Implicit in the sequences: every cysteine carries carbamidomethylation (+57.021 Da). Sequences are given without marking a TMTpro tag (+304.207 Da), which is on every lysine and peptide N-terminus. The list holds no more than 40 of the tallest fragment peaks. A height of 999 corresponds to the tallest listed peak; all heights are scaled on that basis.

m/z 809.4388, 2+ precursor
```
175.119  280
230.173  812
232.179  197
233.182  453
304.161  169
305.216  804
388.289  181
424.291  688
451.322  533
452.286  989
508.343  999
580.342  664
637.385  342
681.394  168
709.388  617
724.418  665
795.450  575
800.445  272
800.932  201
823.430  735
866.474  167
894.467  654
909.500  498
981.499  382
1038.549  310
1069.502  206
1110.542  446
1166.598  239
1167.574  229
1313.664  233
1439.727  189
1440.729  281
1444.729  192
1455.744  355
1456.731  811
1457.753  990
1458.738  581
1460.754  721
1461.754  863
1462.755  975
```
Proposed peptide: FQENASEGK (99%)
Modifications: only the fixed ones | Elemental formula: C58[13C]14H114N14[15N]4O23 | Monoisotopic mass: 1616.8655 Da | Precursor mass error: -1.5 ppm | Bonds covered: 8 of 8 | Source protein: RNA-binding protein 6 (RBM6, P78332)
Ions assigned:
cleaved tag	305.216
a1	424.291
y1	451.322
b1	452.286
y2	508.343
b2	580.342
y3	637.385
a3	681.394
b3	709.388
y4	724.418
y5	795.450
precursor-H2O^2	800.445
precursor-NH3^2	800.932
b4	823.430
a5	866.474
b5	894.467
y6	909.500
b6	981.499
y7	1038.549
b7	1110.542
y8	1166.598
b8	1167.574

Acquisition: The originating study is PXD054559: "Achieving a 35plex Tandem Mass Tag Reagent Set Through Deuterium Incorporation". The sample was prepared from Homo sapiens. Conditions of this sample: material: cells. Digestion: trypsin. Fragmentation method: HCD.